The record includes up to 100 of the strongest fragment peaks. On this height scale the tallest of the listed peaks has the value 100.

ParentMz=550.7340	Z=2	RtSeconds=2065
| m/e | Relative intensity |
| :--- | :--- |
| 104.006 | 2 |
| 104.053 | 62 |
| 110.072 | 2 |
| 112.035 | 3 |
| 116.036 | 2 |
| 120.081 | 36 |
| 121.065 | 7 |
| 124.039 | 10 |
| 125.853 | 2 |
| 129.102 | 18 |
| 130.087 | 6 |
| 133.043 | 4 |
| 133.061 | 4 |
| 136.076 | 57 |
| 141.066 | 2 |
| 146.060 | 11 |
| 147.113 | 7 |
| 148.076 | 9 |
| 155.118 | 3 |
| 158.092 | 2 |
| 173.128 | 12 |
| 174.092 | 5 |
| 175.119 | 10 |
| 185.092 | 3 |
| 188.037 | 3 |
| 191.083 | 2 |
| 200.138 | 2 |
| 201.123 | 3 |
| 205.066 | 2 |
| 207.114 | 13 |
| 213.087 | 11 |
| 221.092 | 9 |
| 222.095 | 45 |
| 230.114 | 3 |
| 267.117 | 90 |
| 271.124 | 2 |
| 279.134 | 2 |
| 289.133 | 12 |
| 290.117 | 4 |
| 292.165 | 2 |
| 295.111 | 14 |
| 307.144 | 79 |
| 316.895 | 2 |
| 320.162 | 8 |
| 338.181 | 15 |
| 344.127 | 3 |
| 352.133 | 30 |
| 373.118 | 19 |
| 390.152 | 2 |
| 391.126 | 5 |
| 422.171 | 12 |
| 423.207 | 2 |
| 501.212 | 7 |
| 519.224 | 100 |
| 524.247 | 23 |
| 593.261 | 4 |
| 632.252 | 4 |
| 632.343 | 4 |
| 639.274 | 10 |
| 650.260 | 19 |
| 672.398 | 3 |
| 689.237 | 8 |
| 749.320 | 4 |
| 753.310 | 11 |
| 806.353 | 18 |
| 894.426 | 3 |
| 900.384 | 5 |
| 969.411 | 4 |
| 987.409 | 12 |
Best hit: MYGVMPDC[Carbamidomethyl]K (99%)
Modified residues: carbamidomethylation on C8 | Theoretical neutral mass: 1099.4501 Da | Share of listed intensity explained: 66% | Backbone bonds with an ion: 8 of 8 | Source protein: Neutrophil-activating protein A (TPE_0924, S5ZTE7) | Measured neutral mass: 1099.453 Da
Fragment ions: M immonium (104.05), y1-H2O (129.10), y1-NH3 (130.09), C(cam) immonium (133.04), Y immonium (136.08), y1 (147.11), internal PD-CO (185.09), internal PD (213.09), internal YG (221.09), a2 (267.12), y2-H2O (289.13), y2-NH3 (290.12), b2 (295.11), y2 (307.14), internal YGV (320.16), internal MPD (344.13), b3 (352.13), internal PDC[Carbamidomethyl] (373.12), y3 (422.17), y4-H2O (501.21), y4 (519.22), y5-H2O (632.25), y5 (650.26), y7 (806.35), y8 (969.41)

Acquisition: Experimental condition: organism: Treponema pedis; material: cell pellet. Proteins were cut into peptides with trypsin. Note that the instrument was Q Exactive.